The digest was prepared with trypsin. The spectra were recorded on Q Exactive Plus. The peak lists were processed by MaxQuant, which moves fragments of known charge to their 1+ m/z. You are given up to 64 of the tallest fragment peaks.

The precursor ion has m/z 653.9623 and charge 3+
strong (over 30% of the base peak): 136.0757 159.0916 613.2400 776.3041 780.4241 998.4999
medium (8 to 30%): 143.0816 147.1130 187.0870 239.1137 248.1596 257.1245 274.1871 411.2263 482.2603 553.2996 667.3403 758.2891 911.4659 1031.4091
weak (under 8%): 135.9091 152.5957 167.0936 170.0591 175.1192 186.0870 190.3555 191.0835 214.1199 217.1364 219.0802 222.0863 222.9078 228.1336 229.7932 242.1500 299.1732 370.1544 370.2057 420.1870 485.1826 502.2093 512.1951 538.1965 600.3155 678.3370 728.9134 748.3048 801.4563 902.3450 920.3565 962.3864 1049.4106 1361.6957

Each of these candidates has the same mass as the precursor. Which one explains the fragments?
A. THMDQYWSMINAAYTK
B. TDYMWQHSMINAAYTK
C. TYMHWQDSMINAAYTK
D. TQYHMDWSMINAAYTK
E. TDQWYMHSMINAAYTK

A fits best. The matched b and y ions number 16 for A, 11 for B, 11 for C, 12 for D and 11 for E.

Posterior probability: 99%
Matched peaks: y1 at 147.1130, y2 at 248.1596, y3 at 411.2263, y4 at 482.2603, y5 at 553.2996, y6 at 667.3403, y7 at 780.4241, y8 at 911.4659, y9 at 998.4999, b2 at 239.1137, b3 at 370.1544, b4 at 485.1826, b5 at 613.2400, b6 at 776.3041, b7 at 962.3864, b8 at 1049.4106, b6-H2O at 758.2891, b8-H2O at 1031.4091, a6 at 748.3048, AA internal at 143.0816, NA internal at 186.0870, SM-CO internal at 191.0835, SM internal at 219.0802, IN internal at 228.1336, NAA internal at 257.1245, INA internal at 299.1732, INAA internal at 370.2057, NAAY internal at 420.1870, HMDQ internal at 512.1951, MDQY internal at 538.1965, Y immonium at 136.0757, W immonium at 159.0916